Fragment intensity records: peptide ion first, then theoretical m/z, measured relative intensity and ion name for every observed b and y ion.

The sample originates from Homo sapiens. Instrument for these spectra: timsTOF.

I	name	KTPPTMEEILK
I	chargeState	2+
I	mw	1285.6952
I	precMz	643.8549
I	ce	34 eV
m/z,I,annotation
260.197,849,y2
762.407,999,y6
863.454,699,y7
960.507,941,y8
1027.513,266,b9
1057.560,425,y9
1140.597,291,b10

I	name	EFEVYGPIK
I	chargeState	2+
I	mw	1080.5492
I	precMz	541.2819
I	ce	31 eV
m/z,I,annotation
357.250,383,y3
406.161,320,b3
414.271,637,y4
577.334,999,y5
676.403,458,y6
805.445,504,y7

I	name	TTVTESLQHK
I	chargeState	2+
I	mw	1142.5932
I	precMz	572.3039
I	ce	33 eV
m/z,I,annotation
284.172,999,y2
525.314,296,y4
532.261,440,b5
612.346,229,y5
741.389,186,y6
842.437,889,y7
941.505,745,y8

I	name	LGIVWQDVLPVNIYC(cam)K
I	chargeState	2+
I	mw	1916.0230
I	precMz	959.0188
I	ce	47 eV
m/z,I,annotation
284.197,687,b3
383.265,554,b4
470.207,554,y3
569.345,203,b5
583.291,999,y4
697.334,242,y5
697.403,554,b6
796.402,406,y6
812.430,562,b7
893.455,203,y7
911.499,273,b8
1006.539,546,y8
1220.634,656,y10
1348.693,234,y11

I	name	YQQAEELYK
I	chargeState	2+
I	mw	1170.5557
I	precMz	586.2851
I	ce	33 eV
m/z,I,annotation
292.129,999,b2
420.188,613,b3
491.225,335,b4
552.303,445,y4
681.345,598,y5
752.383,73,y6
880.441,715,y7

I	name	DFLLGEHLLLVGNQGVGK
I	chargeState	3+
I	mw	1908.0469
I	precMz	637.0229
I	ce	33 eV
m/z,I,annotation
488.283,523,y5
602.326,333,y6
659.347,785,y7
682.388,611,y13^2+
710.899,619,y14^2+
711.393,642,b13^2+
758.416,602,y8
767.441,769,y15^2+
812.394,452,b7
823.983,999,y16^2+
871.500,642,y9
925.478,71,b8
984.584,468,y10
1038.562,420,b9
1097.668,198,y11
1151.646,325,b10

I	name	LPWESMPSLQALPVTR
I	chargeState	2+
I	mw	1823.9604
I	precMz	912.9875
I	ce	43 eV
m/z,I,annotation
397.223,943,b3
472.288,599,y4
526.266,999,b4
585.372,477,y5
613.298,888,b5
656.409,500,y6
744.339,411,b6
984.584,500,y9
1081.636,644,y10
1212.677,422,y11
1240.603,788,b11
1428.752,843,y13
1614.831,655,y14

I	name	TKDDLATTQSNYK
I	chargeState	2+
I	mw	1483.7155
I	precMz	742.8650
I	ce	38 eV
m/z,I,annotation
345.177,514,b3
424.219,143,y3
460.204,328,b4
511.251,592,y4
573.288,728,b5
639.310,392,y5
644.325,771,b6
740.357,564,y6
745.373,342,b7
841.405,663,y7
912.442,542,y8
1025.526,243,y9
1140.553,171,y10
1175.554,799,b11
1255.580,999,y11

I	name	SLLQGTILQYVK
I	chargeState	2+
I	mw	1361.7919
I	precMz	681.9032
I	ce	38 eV
m/z,I,annotation
201.123,959,b2
314.207,848,b3
409.245,484,y3
537.303,787,y4
600.335,323,b6
650.387,515,y5
713.419,252,b7
763.471,898,y6
864.519,777,y7
921.540,464,y8
1049.599,666,y9
1117.625,999,b10
1162.683,404,y10

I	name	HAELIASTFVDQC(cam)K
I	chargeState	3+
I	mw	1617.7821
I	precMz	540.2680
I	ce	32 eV
m/z,I,annotation
307.143,330,y2
318.179,368,b6^2+
338.146,349,b3
435.202,440,y3
451.230,683,b4
550.229,335,y4
564.314,999,b5
635.351,315,b6
649.297,492,y5
722.383,507,b7
796.366,311,y6
823.431,43,b8
897.413,48,y7
984.445,234,y8

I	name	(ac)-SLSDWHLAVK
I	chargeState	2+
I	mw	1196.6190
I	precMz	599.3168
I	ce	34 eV
m/z,I,annotation
246.181,906,y2
317.218,745,y3
330.166,212,b3
430.302,364,y4
445.193,178,b4
567.361,525,y5
631.272,584,b5
753.441,626,y6
768.331,660,b6
868.468,838,y7
881.415,220,b7
952.452,999,b8
955.500,686,y8
1051.521,339,b9

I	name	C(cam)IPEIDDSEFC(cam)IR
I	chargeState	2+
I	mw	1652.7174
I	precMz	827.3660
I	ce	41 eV
m/z,I,annotation
175.119,514,y1
274.122,999,b2
371.175,567,b3
448.234,520,y3
500.217,53,b4
595.302,497,y4
724.345,64,y5
811.377,129,y6
926.404,298,y7
1041.431,368,y8
1154.515,327,y9
1380.610,479,y11

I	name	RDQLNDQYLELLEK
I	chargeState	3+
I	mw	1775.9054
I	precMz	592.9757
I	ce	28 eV
m/z,I,annotation
371.678,558,b6^2+
389.239,390,y3
400.194,340,b3
435.707,320,b7^2+
454.260,999,y7^2+
502.324,436,y4
513.278,335,b4
517.239,380,b8^2+
627.321,538,b5
631.366,401,y5
742.348,396,b6
744.450,390,y6
870.406,304,b7
907.513,436,y7
1035.572,249,y8
1150.599,294,y9

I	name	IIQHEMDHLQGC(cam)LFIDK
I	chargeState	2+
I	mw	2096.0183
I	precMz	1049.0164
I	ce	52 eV
m/z,I,annotation
375.224,733,y3
492.293,999,b4
522.292,606,y4
621.336,712,b5
635.376,468,y5
752.376,701,b6
852.428,457,y7
867.403,308,b7
1093.571,712,y9
1117.546,223,b9
1230.630,489,y10
1345.657,244,y11